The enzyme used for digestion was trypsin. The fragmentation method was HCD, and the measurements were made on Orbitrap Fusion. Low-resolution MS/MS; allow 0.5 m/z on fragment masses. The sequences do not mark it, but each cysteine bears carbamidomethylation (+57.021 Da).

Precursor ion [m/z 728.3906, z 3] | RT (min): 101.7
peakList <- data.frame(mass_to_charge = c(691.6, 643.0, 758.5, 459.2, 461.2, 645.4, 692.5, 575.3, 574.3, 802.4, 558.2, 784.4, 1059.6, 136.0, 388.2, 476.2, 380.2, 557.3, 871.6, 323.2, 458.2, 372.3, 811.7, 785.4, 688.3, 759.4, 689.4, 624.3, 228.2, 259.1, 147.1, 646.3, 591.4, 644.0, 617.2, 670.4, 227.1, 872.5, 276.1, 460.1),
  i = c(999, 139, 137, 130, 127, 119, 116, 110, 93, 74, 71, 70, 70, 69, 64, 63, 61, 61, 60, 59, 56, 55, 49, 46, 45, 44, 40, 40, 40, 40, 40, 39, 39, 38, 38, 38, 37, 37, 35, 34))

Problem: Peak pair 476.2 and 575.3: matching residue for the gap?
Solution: Peak-to-peak difference 99.1; matches valine (V), residue mass 99.1.

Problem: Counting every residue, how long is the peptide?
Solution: The peptide has 21 residues.

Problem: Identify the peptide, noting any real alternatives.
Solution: QFEAVINPPQGMILAIGAGEK (confidence 99%)

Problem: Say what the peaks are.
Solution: 147.1 = y1, 323.2 = y7(2+), 388.2 = b3-17, 458.2 = b4-18, 459.2 = b4-17, 460.1 = b4-17+i, 461.2 = y5, 476.2 = b4, 558.2 = b5-17, 574.3 = y6, 575.3 = b5, 591.4 = b11(2+), 643.0 = y13(2+), 645.4 = y7, 646.3 = y7+i, 670.4 = b6-18, 688.3 = b6, 691.6 = y14(2+), 758.5 = y8, 759.4 = y8+i, 784.4 = b7-18, 802.4 = b7, 871.6 = y9, 872.5 = y9+i, 1059.6 = y11